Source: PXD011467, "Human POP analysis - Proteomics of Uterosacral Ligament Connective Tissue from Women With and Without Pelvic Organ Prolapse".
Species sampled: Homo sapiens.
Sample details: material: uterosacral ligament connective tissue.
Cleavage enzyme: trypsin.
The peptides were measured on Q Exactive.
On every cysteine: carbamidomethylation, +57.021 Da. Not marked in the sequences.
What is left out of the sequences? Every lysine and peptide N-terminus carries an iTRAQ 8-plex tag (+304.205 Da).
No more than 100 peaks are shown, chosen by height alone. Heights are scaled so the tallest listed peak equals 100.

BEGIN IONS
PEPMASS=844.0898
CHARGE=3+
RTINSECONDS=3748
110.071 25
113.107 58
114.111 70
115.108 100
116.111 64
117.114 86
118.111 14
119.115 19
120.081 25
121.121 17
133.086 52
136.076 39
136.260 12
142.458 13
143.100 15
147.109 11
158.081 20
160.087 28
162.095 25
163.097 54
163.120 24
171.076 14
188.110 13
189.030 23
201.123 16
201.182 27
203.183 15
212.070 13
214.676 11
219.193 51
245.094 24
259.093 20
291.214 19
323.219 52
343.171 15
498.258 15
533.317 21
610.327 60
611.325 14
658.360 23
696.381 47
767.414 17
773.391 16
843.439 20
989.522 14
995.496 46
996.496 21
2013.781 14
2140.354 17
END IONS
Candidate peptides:
1. DLYANNVLSGGTTM[Oxidation]YPGIAD[Dehydrated]R [0.35]
2. none of these [0.65]
Precursor neutral mass: 2529.248 Da
Matched peaks: reporter ion (113.107) | reporter ion (114.111) | reporter ion (115.108) | reporter ion (116.111) | reporter ion (117.114) | reporter ion (118.111) | reporter ion (119.115) | reporter ion (121.121) | Imm-Y (136.076) | y3 (343.171) | b2 (533.317) | y6 (610.327) | y6 isotope (611.325) | b3 (696.381) | b4 (767.414) | y7 (773.391) | b6 (995.496) | b6 isotope (996.496)